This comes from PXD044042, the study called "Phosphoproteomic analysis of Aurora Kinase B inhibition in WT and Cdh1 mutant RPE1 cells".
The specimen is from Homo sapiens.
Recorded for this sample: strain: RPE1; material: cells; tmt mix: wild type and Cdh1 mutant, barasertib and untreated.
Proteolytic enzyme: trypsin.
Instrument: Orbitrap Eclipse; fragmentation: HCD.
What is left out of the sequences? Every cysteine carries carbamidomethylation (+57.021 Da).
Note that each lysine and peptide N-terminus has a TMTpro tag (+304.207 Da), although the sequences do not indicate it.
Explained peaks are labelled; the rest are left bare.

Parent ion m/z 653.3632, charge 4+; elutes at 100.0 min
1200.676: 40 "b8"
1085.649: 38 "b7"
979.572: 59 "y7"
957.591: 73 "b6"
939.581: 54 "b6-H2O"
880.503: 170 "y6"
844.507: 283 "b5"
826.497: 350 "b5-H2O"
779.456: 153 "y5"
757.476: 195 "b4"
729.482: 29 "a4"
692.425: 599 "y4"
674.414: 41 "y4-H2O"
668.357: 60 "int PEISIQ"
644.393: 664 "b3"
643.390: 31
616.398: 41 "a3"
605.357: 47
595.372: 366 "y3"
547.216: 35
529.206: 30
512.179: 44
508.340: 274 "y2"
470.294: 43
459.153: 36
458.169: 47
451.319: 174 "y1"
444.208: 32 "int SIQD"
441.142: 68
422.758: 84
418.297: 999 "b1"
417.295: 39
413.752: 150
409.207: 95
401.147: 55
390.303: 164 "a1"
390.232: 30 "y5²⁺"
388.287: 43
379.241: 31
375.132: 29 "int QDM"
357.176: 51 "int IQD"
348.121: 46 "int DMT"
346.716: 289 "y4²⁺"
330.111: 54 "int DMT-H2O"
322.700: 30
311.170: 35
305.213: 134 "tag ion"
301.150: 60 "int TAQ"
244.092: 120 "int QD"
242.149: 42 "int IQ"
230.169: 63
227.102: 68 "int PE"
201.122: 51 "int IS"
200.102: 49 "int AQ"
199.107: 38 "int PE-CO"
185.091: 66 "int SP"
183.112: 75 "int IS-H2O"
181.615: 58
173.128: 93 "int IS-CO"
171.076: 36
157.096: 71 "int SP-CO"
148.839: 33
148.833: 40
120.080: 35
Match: IPEISIQDMTAQVTSPSGK
Assignment confidence: 0.99
Elemental formula: C101[13C]14H194N24[15N]4O37S
Monoisotopic mass: 2609.4231 Da
Precursor error: +0.2 ppm
Share of listed intensity explained: 84%
Bonds covered: 14 of 18
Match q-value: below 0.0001
From protein: Filamin-A (FLNA, P21333)
Precursor neutral mass: 2609.424 Da